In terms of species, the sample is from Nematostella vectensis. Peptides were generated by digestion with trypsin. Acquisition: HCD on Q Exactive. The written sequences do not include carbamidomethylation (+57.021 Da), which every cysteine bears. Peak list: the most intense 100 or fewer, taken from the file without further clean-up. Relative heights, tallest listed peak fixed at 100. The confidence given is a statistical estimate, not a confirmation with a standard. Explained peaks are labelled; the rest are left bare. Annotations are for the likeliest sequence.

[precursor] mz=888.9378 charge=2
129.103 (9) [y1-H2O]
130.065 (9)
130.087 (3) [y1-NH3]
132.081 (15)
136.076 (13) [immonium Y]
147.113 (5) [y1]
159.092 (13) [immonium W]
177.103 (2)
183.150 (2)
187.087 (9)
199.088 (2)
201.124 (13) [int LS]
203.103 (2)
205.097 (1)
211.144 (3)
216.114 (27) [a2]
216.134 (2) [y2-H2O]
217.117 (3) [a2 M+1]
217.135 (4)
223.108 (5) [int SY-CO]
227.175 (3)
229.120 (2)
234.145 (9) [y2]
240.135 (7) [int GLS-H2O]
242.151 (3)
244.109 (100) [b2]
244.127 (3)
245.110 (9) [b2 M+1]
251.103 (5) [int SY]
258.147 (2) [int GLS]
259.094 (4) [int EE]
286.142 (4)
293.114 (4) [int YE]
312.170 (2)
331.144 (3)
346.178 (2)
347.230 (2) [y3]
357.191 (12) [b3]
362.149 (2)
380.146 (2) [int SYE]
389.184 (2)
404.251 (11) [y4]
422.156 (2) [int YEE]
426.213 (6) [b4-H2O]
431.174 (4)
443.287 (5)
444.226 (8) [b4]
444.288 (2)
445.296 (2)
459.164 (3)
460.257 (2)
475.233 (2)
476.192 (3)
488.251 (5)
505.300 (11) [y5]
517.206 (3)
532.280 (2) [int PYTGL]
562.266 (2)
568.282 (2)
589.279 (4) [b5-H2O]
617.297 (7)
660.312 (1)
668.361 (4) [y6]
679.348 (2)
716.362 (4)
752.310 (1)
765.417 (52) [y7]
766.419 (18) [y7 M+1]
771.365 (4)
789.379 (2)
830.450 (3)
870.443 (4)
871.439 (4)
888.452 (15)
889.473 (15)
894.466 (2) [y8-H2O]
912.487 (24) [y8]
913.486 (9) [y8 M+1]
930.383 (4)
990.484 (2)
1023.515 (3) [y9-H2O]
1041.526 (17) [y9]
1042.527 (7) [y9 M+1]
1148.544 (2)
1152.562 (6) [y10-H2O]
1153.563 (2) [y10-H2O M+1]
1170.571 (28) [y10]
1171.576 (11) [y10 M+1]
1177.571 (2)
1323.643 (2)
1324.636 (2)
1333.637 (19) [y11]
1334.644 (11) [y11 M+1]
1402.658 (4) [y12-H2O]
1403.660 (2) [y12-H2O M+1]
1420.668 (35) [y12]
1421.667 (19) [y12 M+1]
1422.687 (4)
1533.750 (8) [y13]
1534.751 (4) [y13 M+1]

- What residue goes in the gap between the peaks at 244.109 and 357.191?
  A gap of 113.082 fits leucine or isoleucine (L/I), residue mass 113.084.

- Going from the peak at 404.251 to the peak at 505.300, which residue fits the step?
  The separation is 101.049, consistent with threonine (T) at residue mass 101.048.

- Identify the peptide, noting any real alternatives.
  GWLSYEEFPYTGLSK
Match probability: 0.99
Alternative assignments: nothing close

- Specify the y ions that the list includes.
  y1, y2, y3, y4, y5, y6, y7, y8, y9, y10, y11, y12 and y13.

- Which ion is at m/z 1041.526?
  m/z 1041.526 is y9: the last 9 residues (EFPYTGLSK), charge 1+.

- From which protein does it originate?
  alkaline phosphatase (NEMVEDRAFT_v1g162264, A7RSL3), residues 89 to 103.

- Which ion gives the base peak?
  Identity of m/z 244.109: b2 - the first 2 residues (GW), charge 1+.